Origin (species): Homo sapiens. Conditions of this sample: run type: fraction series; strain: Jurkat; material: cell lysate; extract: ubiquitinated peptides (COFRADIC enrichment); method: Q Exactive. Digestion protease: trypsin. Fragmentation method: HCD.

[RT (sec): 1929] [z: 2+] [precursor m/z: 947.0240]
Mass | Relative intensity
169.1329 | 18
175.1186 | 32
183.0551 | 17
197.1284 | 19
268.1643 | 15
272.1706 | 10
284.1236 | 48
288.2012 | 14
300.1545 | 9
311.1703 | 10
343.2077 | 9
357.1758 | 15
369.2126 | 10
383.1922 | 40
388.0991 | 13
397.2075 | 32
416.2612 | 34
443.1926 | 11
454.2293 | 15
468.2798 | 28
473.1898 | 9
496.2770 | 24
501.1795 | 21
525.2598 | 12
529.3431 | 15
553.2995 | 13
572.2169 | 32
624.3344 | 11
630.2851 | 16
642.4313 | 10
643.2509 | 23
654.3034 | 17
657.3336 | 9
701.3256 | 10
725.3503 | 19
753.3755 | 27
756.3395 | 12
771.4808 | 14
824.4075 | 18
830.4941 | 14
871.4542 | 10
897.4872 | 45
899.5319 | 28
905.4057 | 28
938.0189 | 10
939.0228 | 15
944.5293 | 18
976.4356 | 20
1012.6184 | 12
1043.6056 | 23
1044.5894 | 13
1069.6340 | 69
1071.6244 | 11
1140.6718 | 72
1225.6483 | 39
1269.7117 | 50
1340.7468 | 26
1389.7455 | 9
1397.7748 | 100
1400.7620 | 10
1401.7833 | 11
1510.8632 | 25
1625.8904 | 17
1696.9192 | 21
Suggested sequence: VPADLGAEAGLQQ(+0.98)LLGALR
Certainty: high, 90%
Alternatives: VPADLGAEAGLQ(+0.98)QLLGALR - very low, 5%
The doubt is over which residue is modified.
Elemental formula: C83H141N23O27
Theoretical neutral mass: 1892.0367 Da
Matched intensity: 66%
Cleavages seen: 17 of 18
Protein's organism: Homo sapiens
Precursor neutral mass: 1892.033 Da
Order not fixed by the main ion series: G16-A17
Interpreted peaks, assuming the first:
169.1329  a2
175.1186  y1
197.1284  b2
268.1643  b3
284.1236  PAD internal
288.2012  y2
300.1545  ADL internal
357.1758  ADLG internal
383.1922  b4
397.2075  PADL internal
416.2612  y4
454.2293  PADLG internal
468.2798  a5
496.2770  b5
529.3431  y5
553.2995  b6
624.3344  b7
642.4313  y6
753.3755  b8
771.4808  y7
824.4075  b9
897.4872  y18^2
899.5319  y8
938.0189  precursor-H2O^2
1012.6184  y9
1069.6340  y10
1140.6718  y11
1269.7117  y12
1340.7468  y13
1397.7748  y14
1510.8632  y15
1625.8904  y16
1696.9192  y17